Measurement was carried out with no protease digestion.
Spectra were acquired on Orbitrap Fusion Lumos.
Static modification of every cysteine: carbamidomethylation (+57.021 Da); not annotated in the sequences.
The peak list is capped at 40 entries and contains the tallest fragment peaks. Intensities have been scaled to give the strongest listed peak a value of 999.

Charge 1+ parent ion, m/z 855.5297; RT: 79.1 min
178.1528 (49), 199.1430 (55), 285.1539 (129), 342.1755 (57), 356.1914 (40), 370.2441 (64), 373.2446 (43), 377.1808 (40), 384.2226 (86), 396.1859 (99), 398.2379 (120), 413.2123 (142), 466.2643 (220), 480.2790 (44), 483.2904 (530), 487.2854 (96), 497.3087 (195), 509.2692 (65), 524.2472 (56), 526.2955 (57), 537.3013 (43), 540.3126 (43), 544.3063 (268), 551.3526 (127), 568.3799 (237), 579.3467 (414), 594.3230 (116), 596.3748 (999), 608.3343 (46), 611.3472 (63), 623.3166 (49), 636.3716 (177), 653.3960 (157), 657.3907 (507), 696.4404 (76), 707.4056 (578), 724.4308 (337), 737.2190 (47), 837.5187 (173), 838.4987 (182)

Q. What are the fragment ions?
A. b2 = 199.1430, int IGN = 285.1539, int GNIG = 342.1755, int NIGA = 356.1914, y4 = 373.2446, int VIGN = 384.2226, int IGNI = 398.2379, b5-NH3 = 466.2643, b5 = 483.2904, y5 = 487.2854, y6 = 544.3063, a6 = 568.3799, b6-NH3 = 579.3467, b6 = 596.3748, b7-NH3 = 636.3716, b7 = 653.3960, y7 = 657.3907, a8 = 696.4404, b8-NH3 = 707.4056, b8 = 724.4308, precursor-H2O = 837.5187, precursor-NH3 = 838.4987

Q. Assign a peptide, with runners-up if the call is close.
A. VVIGNIGAL (99%)

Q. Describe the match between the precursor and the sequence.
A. m/z (calc) = 855.5298; error = -0.2 ppm.

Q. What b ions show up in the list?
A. b2, b5, b6, b7 and b8.

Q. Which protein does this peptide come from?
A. Interferon alpha-inducible protein 6 (IFI6, P09912, Homo sapiens), residues 106 to 114.

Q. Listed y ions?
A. y4, y5, y6 and y7.